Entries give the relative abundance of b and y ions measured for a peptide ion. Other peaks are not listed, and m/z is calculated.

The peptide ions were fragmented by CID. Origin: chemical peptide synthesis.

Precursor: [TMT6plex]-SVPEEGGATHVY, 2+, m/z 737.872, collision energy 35
317.202 2 b1
416.271 7 b2
417.193 2 y8 2+
418.208 3 y3
519.256 2 y4
579.775 1 y11 2+
597.801 94 b10 2+
642.366 5 b4
647.315 100 y6
704.336 3 y7
771.409 6 b5
828.430 1 b6
833.379 2 y8
885.452 2 b7
956.489 9 b8
1057.536 20 b9
1059.474 9 y10
1194.595 1 b10

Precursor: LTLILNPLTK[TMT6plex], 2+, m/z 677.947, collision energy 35
376.276 26 y1
401.255 2 y5 2+
441.307 18 b4
477.323 9 y2
514.339 8 y7 2+
554.391 19 b5
570.881 9 y8 2+
590.407 5 y3
621.405 4 y9 2+
668.434 100 b6
687.460 59 y4
765.487 1 b7
801.503 45 y5
878.571 8 b8
914.587 15 y6
979.619 10 b9
1027.671 2 y7

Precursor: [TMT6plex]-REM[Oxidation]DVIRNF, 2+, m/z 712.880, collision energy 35
386.271 10 b1
389.192 1 b4 2+
436.230 3 y3
455.726 1 y7 2+
515.314 8 b2
520.247 8 y8 2+
549.314 6 y4
573.319 20 b7 2+
630.340 15 b8 2+
648.383 100 y5
662.349 3 b3
763.410 5 y6
777.376 57 b4
876.445 2 b5
910.445 4 y7
989.529 2 b6
1039.488 4 y8

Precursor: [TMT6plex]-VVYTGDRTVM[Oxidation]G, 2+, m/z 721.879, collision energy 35
329.239 67 b1
428.307 67 b2
579.292 100 y5
591.370 33 b3
610.845 33 b9 2+
684.363 33 b10 2+
692.418 67 b4
864.466 100 b6
1015.451 67 y9
1114.520 100 y10

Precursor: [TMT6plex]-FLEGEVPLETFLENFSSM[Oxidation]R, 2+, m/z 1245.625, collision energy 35
377.239 6 b1
619.365 24 b3
676.387 18 b4
757.330 6 y6
805.429 88 b5
904.498 100 b6
1114.635 12 b8
1344.725 6 b10
1586.752 53 y13
1685.820 12 y14
1733.920 6 b13
1871.884 12 y16

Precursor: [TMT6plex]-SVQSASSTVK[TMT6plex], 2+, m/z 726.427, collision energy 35
317.202 29 b1
375.732 11 y5 2+
376.276 100 y1
416.271 39 b2
454.766 7 y7 2+
475.344 43 y2
518.795 4 y8 2+
544.329 57 b3
568.330 25 y9 2+
576.392 39 y3
631.361 46 b4
663.424 54 y4
702.398 93 b5
750.456 54 y5
789.430 25 b6
821.493 46 y6
876.462 18 b7
908.525 46 y7
977.510 21 b8
1036.584 54 y8
1076.578 36 b9
1135.652 25 y9

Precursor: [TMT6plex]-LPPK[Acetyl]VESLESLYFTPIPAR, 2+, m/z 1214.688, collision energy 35
343.209 2 y3
553.346 3 y5
654.393 2 y6
707.465 1 b4
801.462 2 y7
935.576 2 b6
964.525 4 y8
995.038 1 y17 2+
1022.608 2 b7
1043.565 100 y18 2+
1077.609 1 y9
1164.641 5 y10
1264.735 2 b9
1293.684 2 y11
1406.768 2 y12
1493.800 4 y13
1622.842 3 y14
1721.911 2 y15
1989.069 1 y17

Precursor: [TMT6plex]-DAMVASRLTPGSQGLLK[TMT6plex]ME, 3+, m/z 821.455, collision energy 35
345.197 13 b1
416.234 11 b2
480.760 4 b7 2+
537.302 7 b8 2+
547.275 12 b3
587.826 14 b9 2+
636.359 18 y3
644.860 22 y10 2+
646.343 22 b4
664.863 1 b11 2+
695.384 5 y11 2+
708.379 2 b12 2+
717.380 15 b5
749.443 26 y4
751.926 5 y12 2+
772.409 100 b13 2+
800.919 41 b14 2+
804.412 9 b6
829.977 2 y13 2+
857.461 14 b15 2+
862.527 3 y5
873.493 4 y14 2+
909.011 19 y15 2+
914.003 7 b16 2+
919.548 24 y6
958.545 27 y16 2+
960.513 2 b7
1024.066 27 y17 2+
1047.607 1 y7
1059.584 44 y18 2+
1073.598 7 b8
1092.632 1 b17 2+
1134.639 4 y8
1174.645 20 b9
1191.661 3 y9
1271.698 4 b10
1288.713 40 y10
1328.719 4 b11
1389.761 4 y11
1502.845 2 y12
1713.916 3 b15

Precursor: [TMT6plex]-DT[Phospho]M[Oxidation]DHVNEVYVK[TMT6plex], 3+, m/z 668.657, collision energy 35
345.197 9 b1
376.276 30 y1
463.170 15 b5 2+
475.344 40 y2
490.784 1 y6 2+
512.704 16 b6 2+
526.211 5 b2
540.319 2 y7 2+
569.726 28 b7 2+
608.848 13 y8 2+
634.247 100 b8 2+
638.407 100 y3
683.781 66 b9 2+
737.476 28 y4
739.879 11 y10 2+
765.313 41 b10 2+
788.273 7 b4
814.847 18 b11 2+
830.386 8 y11 2+
866.518 10 y5
925.332 9 b5
980.561 28 y6
1024.401 4 b6
1079.630 3 y7

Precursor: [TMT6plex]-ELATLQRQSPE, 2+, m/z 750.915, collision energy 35
245.113 17 y2
332.145 6 y3
359.213 56 b1
372.685 1 y6 2+
429.227 2 y7 2+
460.204 2 y4
472.297 39 b2
479.751 1 y8 2+
515.270 6 y9 2+
521.316 49 b7 2+
543.334 36 b3
571.812 13 y10 2+
585.346 29 b8 2+
616.305 23 y5
628.862 100 b9 2+
644.382 41 b4
677.388 61 b10 2+
744.363 2 y6
757.466 21 b5
857.448 30 y7
885.524 41 b6
958.495 50 y8
1029.532 64 y9
1041.625 12 b7
1142.616 61 y10
1169.684 8 b8
1256.716 17 b9

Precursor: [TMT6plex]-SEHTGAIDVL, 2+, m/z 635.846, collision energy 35
371.190 3 b5 2+
406.709 16 b6 2+
446.245 1 b2
463.251 11 b7 2+
477.748 1 y9 2+
520.764 100 b8 2+
570.298 67 b9 2+
583.304 4 b3
587.340 3 y6
684.351 2 b4
688.388 1 y7
741.373 1 b5
812.410 4 b6
925.494 3 b7
1040.521 2 b8

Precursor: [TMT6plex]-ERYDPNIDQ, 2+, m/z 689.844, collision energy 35
262.103 2 y2
359.213 2 b1
375.187 1 y3
397.206 41 b4 2+
445.732 1 b5 2+
489.230 2 y4
502.754 11 b6 2+
515.314 3 b2
559.296 15 b7 2+
586.283 55 y5
616.809 71 b8 2+
678.377 1 b3
793.404 100 b4
1004.500 3 b6
1020.474 2 y8
1117.584 3 b7
1232.611 3 b8